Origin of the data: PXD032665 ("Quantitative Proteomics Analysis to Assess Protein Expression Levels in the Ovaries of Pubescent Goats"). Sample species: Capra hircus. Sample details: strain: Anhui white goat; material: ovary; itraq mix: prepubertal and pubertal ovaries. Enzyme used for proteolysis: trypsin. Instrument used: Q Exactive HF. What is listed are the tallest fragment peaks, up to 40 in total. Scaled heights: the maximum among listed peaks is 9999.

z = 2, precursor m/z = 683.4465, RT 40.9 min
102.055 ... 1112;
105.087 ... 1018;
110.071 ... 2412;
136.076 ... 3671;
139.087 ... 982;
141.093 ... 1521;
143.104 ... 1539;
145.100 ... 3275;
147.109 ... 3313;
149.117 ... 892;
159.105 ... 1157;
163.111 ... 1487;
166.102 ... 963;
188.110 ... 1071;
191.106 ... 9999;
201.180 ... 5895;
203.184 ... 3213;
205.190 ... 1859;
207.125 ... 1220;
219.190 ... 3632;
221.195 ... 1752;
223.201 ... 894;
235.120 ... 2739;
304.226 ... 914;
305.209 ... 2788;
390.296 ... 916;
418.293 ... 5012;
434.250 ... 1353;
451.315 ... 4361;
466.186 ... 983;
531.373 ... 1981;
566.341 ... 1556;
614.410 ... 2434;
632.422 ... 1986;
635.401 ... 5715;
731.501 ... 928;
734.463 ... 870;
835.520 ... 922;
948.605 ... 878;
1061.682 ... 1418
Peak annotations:
451.315: y1
635.401: y3
734.463: y4
835.520: y5
948.605: y6
418.293: b1
531.373: b2
632.422: b3
731.501: b4
614.410: b3-H2O
390.296: a1
305.209: intact tag
Top hit: (+304.21)-LLTVPSK(+304.21)
Confidence in the match: 0.98
Modified residues: an iTRAQ 8-plex tag on the N-terminus and an iTRAQ 8-plex tag on K7; Formula: C49[13C]14H112N14[15N]2O16; Mass error: -5.0 ppm; Backbone bonds with an ion: 5 of 6